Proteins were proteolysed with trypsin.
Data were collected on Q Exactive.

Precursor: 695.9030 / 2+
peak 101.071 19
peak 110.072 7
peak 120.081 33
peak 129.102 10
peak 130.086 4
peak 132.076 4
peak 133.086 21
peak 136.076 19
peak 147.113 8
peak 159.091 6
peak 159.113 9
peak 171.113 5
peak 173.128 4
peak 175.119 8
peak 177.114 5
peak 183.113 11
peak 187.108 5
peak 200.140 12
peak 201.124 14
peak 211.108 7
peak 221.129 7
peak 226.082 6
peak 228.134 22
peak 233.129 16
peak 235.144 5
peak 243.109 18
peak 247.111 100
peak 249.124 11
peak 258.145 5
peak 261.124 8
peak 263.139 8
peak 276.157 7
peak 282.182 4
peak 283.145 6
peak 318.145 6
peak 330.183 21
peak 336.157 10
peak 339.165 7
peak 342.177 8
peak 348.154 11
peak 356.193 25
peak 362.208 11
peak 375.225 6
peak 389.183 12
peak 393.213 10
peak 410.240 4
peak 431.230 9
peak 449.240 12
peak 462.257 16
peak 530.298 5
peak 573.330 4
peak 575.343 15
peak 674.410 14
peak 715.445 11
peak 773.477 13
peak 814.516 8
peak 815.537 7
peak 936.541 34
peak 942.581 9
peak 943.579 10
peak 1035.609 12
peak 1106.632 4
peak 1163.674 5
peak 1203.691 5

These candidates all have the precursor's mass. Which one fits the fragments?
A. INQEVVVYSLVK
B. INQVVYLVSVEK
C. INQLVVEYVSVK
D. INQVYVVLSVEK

It's D: INQVYVVLSVEK. b and y ions matched to peaks: 5 for A, 10 for B, 5 for C and 12 for D.

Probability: 99%
Interpreted peaks:
y1 147.113
y2 276.157
y3 375.225
y4 462.257
y5 575.343
y6 674.410
y7 773.477
y8 936.541
y9 1035.609
y10 1163.674
b2 228.134
b3 356.193
y1-H2O 129.102
y1-NH3 130.086
y2-H2O 258.145
y10-H2O++ 573.330
b2-NH3 211.108
b3-NH3 339.165
a2 200.140
int. NQV 342.177
int. VYV 362.208
imm Q 101.071
imm Y 136.076